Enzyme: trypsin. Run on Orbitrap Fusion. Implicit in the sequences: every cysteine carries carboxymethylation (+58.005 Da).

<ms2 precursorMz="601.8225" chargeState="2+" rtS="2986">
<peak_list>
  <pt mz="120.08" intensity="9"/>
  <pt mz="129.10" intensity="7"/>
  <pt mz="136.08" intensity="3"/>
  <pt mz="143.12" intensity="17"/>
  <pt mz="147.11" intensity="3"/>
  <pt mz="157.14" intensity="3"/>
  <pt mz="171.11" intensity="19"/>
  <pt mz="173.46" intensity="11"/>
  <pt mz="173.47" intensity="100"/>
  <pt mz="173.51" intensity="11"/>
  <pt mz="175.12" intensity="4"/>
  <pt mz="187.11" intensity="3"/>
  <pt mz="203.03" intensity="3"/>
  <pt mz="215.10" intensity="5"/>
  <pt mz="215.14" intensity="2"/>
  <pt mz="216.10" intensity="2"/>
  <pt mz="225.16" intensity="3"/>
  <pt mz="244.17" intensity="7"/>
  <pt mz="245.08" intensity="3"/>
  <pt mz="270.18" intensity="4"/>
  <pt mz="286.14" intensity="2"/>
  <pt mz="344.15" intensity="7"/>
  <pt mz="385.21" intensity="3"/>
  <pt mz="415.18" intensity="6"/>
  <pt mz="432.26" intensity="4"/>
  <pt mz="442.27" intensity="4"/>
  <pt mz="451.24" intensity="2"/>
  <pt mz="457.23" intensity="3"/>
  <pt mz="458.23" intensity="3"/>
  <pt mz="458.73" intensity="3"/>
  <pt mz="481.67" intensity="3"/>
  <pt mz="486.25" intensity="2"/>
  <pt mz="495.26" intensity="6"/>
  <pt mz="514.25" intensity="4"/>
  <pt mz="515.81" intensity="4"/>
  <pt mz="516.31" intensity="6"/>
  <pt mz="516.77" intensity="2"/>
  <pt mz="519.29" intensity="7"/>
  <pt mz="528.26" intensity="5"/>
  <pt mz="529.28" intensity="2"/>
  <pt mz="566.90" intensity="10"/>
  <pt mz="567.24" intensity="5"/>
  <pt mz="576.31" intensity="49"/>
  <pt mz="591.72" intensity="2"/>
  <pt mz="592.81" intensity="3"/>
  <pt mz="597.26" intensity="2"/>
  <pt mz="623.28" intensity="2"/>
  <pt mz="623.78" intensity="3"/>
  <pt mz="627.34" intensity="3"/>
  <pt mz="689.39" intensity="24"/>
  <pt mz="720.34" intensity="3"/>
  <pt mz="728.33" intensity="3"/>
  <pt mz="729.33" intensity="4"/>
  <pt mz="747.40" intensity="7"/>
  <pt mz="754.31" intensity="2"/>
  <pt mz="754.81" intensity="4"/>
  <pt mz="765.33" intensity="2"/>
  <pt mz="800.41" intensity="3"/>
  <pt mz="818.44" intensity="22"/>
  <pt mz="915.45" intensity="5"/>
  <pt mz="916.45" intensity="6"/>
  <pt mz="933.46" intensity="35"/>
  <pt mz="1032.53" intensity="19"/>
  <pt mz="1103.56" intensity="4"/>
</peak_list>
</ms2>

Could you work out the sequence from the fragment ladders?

The neutral mass of the precursor (m/z 601.8225, 2+) is 1201.630 Da.

y series | from C-terminus | start H2O + H+ (19.018):
y1 175.12: +156.10 = R
y? 432.26: +257.14 = maybe E + K, or R + T; order not shown
y? 519.29: +87.03 = S
y? 576.31: +57.02 = G
y? 689.39: +113.08 = L/I
y? 818.44: +129.05 = E
y? 933.46: +115.02 = D
y? 1032.53: +99.07 = V
y? 1103.56: +71.03 = A
How far from the last y ion to MH+? 99.08 = V

b ions, from the N-terminus, starting at a proton (1.007):
b2 171.11: +170.10 = maybe A + V, or G + L/I; order not shown
b3 270.18: +99.07 = V
b4 385.21: +115.03 = D
b5 514.25: +129.04 = E
b6 627.34: +113.09 = L/I

Putting the steps together: VAVDELGS[gap 257.14]R. This is not a full sequence. Leu and Ile weigh the same, so both are written L.

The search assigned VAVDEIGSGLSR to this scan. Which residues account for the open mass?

The gap of 257.14 is GLS, calculated 257.138.
Peptide mass: 1201.630 Da (calculated).

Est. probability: 0.99
Assigned peaks: 175.12 y1; 432.26 y4; 519.29 y5; 576.31 y6; 689.39 y7; 818.44 y8; 933.46 y9; 1032.53 y10; 516.77 y10^2+; 1103.56 y11; 171.11 b2; 270.18 b3; 385.21 b4; 514.25 b5; 627.34 b6; 915.45 y9-H2O; 458.23 y9-H2O^2+; 143.12 a2; 187.11 internal VD-CO; 215.10 internal VD; 245.08 internal DE; 286.14 internal AVD; 344.15 internal VDE; 415.18 internal AVDE; 457.23 internal VDEI; 458.73 y9-H2O^2+ 13C